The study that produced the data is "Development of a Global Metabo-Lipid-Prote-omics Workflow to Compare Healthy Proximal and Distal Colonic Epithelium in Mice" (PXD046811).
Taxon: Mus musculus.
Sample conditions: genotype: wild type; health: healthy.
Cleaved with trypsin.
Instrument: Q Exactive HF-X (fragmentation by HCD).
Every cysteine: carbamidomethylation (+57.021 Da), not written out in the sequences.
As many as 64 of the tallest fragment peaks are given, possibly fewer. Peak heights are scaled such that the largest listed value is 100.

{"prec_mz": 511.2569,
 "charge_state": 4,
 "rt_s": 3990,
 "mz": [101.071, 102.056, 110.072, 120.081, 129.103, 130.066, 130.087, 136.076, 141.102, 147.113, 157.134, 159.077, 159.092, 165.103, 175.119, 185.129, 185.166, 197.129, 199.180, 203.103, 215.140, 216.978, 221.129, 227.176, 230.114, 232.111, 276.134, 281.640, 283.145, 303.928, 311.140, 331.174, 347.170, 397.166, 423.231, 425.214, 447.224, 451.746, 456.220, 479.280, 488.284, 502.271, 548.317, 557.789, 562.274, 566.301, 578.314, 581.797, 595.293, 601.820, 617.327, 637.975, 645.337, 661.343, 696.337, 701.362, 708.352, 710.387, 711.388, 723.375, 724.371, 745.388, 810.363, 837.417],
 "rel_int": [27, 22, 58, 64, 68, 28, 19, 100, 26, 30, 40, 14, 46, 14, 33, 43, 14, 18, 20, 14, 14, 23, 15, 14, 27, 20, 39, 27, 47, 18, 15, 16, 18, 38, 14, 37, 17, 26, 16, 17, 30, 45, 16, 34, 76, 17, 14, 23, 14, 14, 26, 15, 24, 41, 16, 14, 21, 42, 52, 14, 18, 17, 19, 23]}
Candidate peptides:
1. CVHIWNTQTGALVHSYR	almost certain, 99%
PTMs: only the fixed ones
Error: +1.6 ppm
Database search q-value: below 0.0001
Protein match: F-box-like/WD repeat-containing protein TBL1XR1 (Tbl1xr1, Q8BHJ5)
Species: Mus musculus
Precursor neutral mass: 2040.998 Da
Order not shown by the fragments: C1-H3, I4-W5, A11-L12, S15-Y16
What each peak is: 101.071: Q immonium | 110.072: H immonium | 136.076: Y immonium | 159.092: W immonium | 175.119: y1 | 230.114: TGA internal | 232.111: a2 | 281.640: y4++ | 331.174: y5++ | 397.166: b3 | 423.231: y7++ | 425.214: y3 | 451.746: y8++ | 456.220: b7++ | 502.271: y9++ | 557.789: y10-NH3++ | 562.274: y4 | 566.301: y10++ | 661.343: y5 | 696.337: b5 | 810.363: b6